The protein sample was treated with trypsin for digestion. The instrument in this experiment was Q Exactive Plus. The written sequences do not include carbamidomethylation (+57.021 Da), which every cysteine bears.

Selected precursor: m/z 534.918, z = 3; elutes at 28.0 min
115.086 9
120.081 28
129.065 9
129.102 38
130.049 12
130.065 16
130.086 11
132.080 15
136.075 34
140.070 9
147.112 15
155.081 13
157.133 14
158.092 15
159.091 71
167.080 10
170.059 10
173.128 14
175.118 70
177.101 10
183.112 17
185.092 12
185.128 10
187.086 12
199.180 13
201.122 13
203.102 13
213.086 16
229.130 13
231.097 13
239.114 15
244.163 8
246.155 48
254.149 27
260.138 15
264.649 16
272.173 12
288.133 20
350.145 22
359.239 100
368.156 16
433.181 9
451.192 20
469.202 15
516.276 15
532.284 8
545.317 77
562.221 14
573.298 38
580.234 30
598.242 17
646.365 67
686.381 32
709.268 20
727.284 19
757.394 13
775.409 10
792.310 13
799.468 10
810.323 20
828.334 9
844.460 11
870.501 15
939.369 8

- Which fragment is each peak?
  175.12 y1 +R
246.16 y2 +A
359.24 y3 +I
545.32 y4 +W
646.37 y5 +T
775.41 y6 +E
231.10 b2 +ET
368.16 b3 +H
469.20 b4 +T
598.24 b5 +E
727.28 b6 +E
828.33 b7 +T
158.09 y1-NH3
229.13 y2-NH3
264.65 y4-NH3++
757.39 y6-H2O
213.09 b2-H2O
350.15 b3-H2O
451.19 b4-H2O
580.23 b5-H2O
810.32 b7-H2O
939.37 b8-H2O
203.10 a2
157.13 internal IA-CO
185.13 internal IA
239.11 internal TH
260.14 internal TW-CO
288.13 internal TW
159.09 imm(W)

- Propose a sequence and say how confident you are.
  ETHTEETETWIAR, high